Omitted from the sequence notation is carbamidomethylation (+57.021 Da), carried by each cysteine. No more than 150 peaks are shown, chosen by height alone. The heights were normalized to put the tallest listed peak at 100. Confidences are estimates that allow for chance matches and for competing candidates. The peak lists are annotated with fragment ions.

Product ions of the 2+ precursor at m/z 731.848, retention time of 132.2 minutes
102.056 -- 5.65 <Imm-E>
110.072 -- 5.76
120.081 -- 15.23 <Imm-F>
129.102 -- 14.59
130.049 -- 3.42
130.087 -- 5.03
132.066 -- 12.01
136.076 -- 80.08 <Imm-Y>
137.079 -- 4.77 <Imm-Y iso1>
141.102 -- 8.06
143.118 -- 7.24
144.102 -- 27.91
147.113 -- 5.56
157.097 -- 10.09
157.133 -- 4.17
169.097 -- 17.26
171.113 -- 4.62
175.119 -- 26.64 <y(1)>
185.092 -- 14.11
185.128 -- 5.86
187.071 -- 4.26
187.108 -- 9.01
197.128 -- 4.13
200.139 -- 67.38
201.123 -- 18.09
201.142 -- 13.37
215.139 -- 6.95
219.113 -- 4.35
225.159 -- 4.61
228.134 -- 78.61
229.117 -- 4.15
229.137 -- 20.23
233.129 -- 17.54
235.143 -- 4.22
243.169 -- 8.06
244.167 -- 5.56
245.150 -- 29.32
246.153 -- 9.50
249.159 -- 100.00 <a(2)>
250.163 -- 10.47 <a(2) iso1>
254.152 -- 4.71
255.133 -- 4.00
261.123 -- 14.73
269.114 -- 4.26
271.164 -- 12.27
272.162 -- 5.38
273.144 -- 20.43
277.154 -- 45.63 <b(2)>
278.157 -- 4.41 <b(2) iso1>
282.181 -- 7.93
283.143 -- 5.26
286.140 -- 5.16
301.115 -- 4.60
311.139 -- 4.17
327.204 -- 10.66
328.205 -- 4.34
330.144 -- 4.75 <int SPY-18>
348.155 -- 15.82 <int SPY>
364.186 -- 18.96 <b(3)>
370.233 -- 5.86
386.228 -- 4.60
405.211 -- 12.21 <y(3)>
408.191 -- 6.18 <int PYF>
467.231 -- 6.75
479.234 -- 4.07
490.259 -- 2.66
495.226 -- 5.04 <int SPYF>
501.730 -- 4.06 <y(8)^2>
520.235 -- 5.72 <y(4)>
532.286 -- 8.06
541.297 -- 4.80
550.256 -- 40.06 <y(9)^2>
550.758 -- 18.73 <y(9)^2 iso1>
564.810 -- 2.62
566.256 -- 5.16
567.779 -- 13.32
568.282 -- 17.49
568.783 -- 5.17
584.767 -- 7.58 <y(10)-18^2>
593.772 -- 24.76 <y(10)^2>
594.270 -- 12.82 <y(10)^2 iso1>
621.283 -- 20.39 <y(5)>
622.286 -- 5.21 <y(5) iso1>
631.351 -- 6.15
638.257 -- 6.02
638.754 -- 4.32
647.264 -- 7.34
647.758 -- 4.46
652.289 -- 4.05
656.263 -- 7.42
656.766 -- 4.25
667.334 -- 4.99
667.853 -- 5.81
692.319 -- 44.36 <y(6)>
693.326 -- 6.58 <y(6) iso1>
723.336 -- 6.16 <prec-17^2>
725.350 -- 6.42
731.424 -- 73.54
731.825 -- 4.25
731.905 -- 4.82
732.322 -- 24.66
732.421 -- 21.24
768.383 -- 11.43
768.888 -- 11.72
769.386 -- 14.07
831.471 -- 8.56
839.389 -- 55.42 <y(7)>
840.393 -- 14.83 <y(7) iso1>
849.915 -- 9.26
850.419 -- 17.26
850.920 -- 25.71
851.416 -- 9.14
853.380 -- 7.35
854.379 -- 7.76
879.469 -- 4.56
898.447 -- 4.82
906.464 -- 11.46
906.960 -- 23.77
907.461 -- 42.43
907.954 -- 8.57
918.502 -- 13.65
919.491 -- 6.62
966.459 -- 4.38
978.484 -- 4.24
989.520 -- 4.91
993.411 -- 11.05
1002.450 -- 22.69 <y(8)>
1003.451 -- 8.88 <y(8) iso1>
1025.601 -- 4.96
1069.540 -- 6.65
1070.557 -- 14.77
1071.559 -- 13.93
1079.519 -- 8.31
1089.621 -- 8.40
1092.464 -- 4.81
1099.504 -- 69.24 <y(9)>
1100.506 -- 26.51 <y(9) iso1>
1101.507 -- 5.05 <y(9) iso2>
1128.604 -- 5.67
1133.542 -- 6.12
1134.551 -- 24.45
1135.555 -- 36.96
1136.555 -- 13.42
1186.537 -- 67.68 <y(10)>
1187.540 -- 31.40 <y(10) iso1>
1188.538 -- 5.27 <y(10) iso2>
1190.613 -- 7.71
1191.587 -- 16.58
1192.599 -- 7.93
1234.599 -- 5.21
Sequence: YISPYFATDTER
Certainty: 99%
Modifications: none | Monoisotopic mass: 1461.6776 Da | Cleavage: one end was not made by the enzyme

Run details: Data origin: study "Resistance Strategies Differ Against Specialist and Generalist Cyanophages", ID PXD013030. Conditions of this sample: organism: Synechococcus; treatment: cyanophage infection. The sample was digested using trypsin. Fragmentation was carried out by HCD, with Q Exactive as the instrument.